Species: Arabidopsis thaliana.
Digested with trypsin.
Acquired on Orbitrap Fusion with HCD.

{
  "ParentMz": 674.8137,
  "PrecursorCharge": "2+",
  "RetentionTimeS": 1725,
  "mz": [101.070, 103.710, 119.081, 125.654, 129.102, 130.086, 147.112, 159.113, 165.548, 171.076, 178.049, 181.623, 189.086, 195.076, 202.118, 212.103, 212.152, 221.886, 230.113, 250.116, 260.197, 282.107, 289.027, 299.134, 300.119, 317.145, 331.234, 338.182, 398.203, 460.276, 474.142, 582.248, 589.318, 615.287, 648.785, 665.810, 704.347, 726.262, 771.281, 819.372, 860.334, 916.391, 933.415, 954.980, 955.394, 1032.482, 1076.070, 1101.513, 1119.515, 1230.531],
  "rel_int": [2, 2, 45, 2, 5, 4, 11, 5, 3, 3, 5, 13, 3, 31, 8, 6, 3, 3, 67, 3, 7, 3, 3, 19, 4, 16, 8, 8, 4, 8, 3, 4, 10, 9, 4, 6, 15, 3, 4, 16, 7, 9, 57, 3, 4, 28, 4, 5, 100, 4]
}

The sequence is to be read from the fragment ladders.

Precursor neutral mass is 1347.613 Da (m/z 674.8137, charge state 2+).

Reading the y ions from the C-terminus, with water plus a proton (19.018) as the start:
y1 147.112: +128.094 = K
y2 260.197: +113.085 = L/I
y3 331.234: +71.037 = A
y4 460.276: +129.042 = E
y5 589.318: +129.042 = E
y6 704.347: +115.029 = D
y7 819.372: +115.025 = D
y8 933.415: +114.043 = N
y9 1032.482: +99.067 = V
y10 1119.515: +87.033 = S
Mass difference, last y ion to MH+: 229.11 = a gap consistent with Q + T

Take a proton (1.007) as the start and read the b series from the N-terminus:
b2 230.113: +229.106 = a gap consistent with Q + T
b3 317.145: +87.032 = S

Reading, N- to C-terminus: <gap 229.106>SVNDDEEALK (unresolved stretches are given as masses). Any L could be I.

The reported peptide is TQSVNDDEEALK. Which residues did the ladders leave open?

229.106 = TQ (calculated 229.106)
Whole peptide: calculated 1347.615 Da, measured 1347.613.

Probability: 0.99
Fragment ions: 101.070 -> Imm-Q, 129.102 -> y1-H2O, 130.086 -> y1-NH3, 147.112 -> y1, 202.118 -> a2, 212.103 -> b2-H2O, 230.113 -> b2, 260.197 -> y2, 299.134 -> b3-H2O, 300.119 -> b3-NH3, 317.145 -> b3, 331.234 -> y3, 398.203 -> b4-H2O, 460.276 -> y4, 589.318 -> y5, 615.287 -> y11-H2O^2, 665.810 -> precursor-H2O^2, 704.347 -> y6, 819.372 -> y7, 916.391 -> y8-NH3, 933.415 -> y8, 1032.482 -> y9, 1101.513 -> y10-H2O, 1119.515 -> y10